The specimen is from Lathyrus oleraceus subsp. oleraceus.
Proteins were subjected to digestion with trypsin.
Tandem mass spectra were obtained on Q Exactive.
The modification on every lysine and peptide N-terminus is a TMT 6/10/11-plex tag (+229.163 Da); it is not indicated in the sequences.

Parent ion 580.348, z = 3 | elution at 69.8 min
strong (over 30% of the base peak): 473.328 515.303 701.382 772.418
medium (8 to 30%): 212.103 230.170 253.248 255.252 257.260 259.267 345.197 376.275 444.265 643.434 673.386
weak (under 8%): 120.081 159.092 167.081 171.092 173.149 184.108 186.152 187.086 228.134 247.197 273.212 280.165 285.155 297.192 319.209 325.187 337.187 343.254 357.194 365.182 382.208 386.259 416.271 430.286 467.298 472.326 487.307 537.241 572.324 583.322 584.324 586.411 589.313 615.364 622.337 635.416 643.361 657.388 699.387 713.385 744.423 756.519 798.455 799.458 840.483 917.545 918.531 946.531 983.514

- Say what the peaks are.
  y1 +K at 376.28 | y2 +P at 473.33 | y3 +L at 586.41 | y4 +G at 643.43 | y5 +L at 756.52 | b1 +D at 345.20 | b2 +V at 444.27 | b3 +A at 515.30 | b4 +W at 701.38 | b5 +A at 772.42 | b7 +PN at 983.51 | a2 at 416.27 | a3 at 487.31 | a4 at 673.39 | a5 at 744.42 | internal-PN-CO at 184.11 | internal-PN at 212.10 | internal-NL at 228.13 | internal-NLG at 285.16 | internal-PNL at 325.19 | internal-VAW at 357.19 | internal-PNLG at 382.21 | imm(W) at 159.09 | whole tag at 230.17

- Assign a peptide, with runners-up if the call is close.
  1. DVAWAPNLGLPK | 0.99

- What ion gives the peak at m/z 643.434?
  m/z 643.434 is due to y4, that is, the last 4 residues (GLPK), charge 1+.

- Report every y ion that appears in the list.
  y1, y2, y3, y4 and y5.

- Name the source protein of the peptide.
  Protein transport protein S13 B (KIW84_057705, A0A9D5AMZ8, Pisum sativum), residues 214 to 225 (not unique: other genes encoding it, 1).

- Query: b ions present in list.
  b1, b2, b3, b4, b5 and b7.